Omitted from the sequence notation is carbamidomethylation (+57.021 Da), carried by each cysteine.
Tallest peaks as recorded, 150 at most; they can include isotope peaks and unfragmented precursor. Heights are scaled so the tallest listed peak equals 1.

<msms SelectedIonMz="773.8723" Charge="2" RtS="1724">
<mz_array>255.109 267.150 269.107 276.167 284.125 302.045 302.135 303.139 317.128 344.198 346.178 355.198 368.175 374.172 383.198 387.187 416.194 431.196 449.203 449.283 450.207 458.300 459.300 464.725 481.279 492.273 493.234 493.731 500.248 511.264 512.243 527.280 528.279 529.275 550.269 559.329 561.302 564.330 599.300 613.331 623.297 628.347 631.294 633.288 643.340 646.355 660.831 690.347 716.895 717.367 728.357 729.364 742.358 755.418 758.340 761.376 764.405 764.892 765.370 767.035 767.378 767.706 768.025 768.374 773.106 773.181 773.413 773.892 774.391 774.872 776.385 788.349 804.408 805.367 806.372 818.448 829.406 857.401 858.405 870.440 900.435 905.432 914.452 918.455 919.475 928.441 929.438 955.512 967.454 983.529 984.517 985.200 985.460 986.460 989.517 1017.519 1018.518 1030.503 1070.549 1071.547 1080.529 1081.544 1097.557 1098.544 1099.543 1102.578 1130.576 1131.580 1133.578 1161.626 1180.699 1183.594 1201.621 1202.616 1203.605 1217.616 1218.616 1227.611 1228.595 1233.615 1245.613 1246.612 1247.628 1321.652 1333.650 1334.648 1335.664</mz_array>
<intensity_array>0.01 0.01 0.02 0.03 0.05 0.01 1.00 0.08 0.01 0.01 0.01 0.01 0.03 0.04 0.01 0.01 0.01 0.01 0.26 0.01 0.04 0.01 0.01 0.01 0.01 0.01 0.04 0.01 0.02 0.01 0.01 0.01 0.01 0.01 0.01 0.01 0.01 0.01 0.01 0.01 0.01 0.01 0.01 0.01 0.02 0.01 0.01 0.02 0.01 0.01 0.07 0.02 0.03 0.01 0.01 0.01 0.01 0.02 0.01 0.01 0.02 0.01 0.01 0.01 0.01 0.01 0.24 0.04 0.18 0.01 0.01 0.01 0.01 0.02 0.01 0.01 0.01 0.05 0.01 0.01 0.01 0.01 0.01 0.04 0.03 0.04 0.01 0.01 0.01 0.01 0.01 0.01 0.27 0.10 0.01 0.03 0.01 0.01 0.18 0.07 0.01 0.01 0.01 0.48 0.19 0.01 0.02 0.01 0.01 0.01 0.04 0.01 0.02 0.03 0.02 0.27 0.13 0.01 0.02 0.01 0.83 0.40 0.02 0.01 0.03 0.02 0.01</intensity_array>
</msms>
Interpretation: DRVELDEAGIFPEG
Estimated confidence: 99%
Competing matches: none
Modified residues: none | Share of listed intensity explained: 76% | Backbone bonds with an ion: 8 of 13 | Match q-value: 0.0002 | Observed mass: 1545.730 Da | Specificity: one end was not made by the enzyme | Residues the ladder does not order: D1-E4, P12-G14
Fragment assignments:
- y3, 302.135
- b11, 1245.613
- b10, 1098.544
- b11 isotope, 1246.612
- b9, 985.460
- a11, 1217.616
- y4, 449.203
- b10 isotope, 1099.543
- a10, 1070.549
- a11 isotope, 1218.616
- b9 isotope, 986.460
- y3 isotope, 303.139
- a10 isotope, 1071.547
- b6, 728.357
- y3-18, 284.125
- b7, 857.401
- b8, 928.441
- y4 isotope, 450.207
- b9^2, 493.234
- FPE internal, 374.172
- b4, 500.248
- b6 isotope, 729.364
- b11-17, 1228.595
- y7, 690.347
- b5, 613.331
- b8 isotope, 929.438
- b8^2, 464.725
- b7 isotope, 858.405
- b9^2 isotope, 493.731
- b9-18, 967.454
- b10-18, 1080.529
- b2-17, 255.109
- b11-18, 1227.611
- a7, 829.406
- y4-18, 431.196

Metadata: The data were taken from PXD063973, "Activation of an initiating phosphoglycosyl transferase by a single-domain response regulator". The sample material stems from Myxococcus xanthus DK 1622. enzyme=trypsin. Spectra from Orbitrap Exploris 480, fragmentation method HCD.